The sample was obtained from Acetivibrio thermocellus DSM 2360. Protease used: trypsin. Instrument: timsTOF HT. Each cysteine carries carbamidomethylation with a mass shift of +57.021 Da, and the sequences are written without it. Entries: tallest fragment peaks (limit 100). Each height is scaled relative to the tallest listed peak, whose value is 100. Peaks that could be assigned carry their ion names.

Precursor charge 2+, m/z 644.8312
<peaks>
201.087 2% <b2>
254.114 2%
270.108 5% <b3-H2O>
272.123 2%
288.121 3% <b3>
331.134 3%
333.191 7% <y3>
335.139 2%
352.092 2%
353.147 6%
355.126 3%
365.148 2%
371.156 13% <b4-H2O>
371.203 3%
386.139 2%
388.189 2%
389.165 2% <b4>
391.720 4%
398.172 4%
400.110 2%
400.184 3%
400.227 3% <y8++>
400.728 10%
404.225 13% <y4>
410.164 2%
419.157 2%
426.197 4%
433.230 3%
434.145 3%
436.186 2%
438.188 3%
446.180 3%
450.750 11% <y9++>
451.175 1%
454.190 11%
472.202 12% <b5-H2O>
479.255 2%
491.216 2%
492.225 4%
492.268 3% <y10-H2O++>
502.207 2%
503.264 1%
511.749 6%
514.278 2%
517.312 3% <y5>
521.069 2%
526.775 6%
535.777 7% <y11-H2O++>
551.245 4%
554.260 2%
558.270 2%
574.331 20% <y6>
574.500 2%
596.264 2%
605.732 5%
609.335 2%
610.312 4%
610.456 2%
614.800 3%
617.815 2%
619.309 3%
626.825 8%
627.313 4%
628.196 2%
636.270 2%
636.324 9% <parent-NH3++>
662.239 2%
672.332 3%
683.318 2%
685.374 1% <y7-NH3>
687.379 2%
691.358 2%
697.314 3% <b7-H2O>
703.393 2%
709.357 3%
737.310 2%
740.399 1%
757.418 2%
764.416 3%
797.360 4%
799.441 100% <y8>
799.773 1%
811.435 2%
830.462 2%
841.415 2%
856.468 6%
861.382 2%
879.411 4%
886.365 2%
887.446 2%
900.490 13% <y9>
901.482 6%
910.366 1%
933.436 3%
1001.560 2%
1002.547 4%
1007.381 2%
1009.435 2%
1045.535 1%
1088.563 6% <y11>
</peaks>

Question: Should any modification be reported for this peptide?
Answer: Modifications to report: none.

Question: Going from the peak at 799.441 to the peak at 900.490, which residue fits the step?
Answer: The spacing comes out at 101.049. That corresponds to threonine (T), residue mass 101.048.

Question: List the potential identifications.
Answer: AESTTPQGIAASR
Conf.: very high
Other candidates: none

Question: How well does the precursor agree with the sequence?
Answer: The calculated m/z equals 644.8282; accordingly, the error equals +4.6 ppm.